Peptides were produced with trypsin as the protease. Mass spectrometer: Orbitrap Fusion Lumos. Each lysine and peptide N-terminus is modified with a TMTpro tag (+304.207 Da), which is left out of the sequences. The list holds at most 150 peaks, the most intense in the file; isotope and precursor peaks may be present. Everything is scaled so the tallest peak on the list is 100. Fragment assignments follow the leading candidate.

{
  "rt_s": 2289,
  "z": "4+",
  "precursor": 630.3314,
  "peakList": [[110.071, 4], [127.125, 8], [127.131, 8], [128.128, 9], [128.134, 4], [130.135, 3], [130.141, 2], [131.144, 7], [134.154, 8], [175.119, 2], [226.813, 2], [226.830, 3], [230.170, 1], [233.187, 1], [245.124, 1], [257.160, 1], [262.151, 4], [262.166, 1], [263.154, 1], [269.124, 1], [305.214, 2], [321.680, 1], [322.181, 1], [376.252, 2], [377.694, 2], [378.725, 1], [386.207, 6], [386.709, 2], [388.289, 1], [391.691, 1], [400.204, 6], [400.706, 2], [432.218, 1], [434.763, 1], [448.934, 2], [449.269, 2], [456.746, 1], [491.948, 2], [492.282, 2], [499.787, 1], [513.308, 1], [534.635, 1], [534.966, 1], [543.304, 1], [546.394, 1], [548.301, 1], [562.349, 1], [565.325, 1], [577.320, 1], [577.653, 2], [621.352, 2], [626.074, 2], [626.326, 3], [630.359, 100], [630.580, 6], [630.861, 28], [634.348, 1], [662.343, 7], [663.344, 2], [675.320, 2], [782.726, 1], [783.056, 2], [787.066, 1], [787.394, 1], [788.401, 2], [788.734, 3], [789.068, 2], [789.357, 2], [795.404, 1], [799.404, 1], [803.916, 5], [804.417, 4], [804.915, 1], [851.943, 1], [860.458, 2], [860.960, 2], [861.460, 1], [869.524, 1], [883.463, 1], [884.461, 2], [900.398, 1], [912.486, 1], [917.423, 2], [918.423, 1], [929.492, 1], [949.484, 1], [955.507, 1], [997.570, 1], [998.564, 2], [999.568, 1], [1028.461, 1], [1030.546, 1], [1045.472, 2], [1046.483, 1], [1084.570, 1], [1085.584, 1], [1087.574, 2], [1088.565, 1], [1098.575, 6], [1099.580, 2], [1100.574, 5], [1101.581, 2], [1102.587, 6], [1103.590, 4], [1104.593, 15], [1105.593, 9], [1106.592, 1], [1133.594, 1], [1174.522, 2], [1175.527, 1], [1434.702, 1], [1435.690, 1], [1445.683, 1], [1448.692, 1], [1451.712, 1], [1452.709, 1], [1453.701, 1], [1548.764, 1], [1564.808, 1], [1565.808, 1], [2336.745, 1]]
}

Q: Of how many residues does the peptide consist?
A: Number of residues: 15.

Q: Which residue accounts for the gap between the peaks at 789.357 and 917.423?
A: The gap amounts to 128.066; the matching residue is glutamine (Q) at residue mass 128.059.

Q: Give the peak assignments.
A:
175.119	y(1) +R
432.218	y(3) +QE
675.320	y(5) +GW
789.357	y(6) +N
917.423	y(7) +Q
1045.472	y(8) +Q
1174.522	y(9) +E
803.916	y(10)^2+ +K
860.458	y(11)^2+ +L
548.301	b(2) +EN
662.343	b(3) +N
799.404	b(4) +H
400.204	b(4)^2+
912.486	b(5) +L
456.746	b(5)^2+
448.934	b(6)^3+ +K
491.948	b(7)^3+ +E
534.635	b(8)^3+ +Q
577.320	b(9)^3+ +Q
634.348	b(11)^3+ +NG
900.398	y(7)-17
1028.461	y(8)-17
795.404	y(10)-17^2+
851.943	y(11)-17^2+
391.691	b(4)-17^2+
626.074	precursor-17^4+
110.071	immonium H
305.214	tag ion
127.125	reporter
127.131	reporter
128.128	reporter
128.134	reporter
130.135	reporter
130.141	reporter
131.144	reporter
134.154	reporter
400.706	b(4)^2+ iso1
449.269	b(6)^3+ iso1
492.282	b(7)^3+ iso1
534.966	b(8)^3+ iso1
626.326	precursor-17^4+ iso1
663.344	b(3) iso1
804.417	y(10)^2+ iso1
804.915	y(10)^2+ iso2
860.960	y(11)^2+ iso1
861.460	y(11)^2+ iso2
918.423	y(7) iso1
1046.483	y(8) iso1
1175.527	y(9) iso1

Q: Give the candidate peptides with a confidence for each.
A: ENNHLKEQQNGWQER (secure)

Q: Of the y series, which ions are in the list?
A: y1, y3, y5, y6, y7, y8, y9, y10 and y11.

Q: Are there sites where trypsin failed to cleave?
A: Count: 1. Location: after K6.

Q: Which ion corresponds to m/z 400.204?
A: The peak at m/z 400.204 is b(4)^2+: the first 4 residues (ENNH), charge 2+.

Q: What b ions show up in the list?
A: b2, b3, b4, b5, b6, b7, b8, b9 and b11.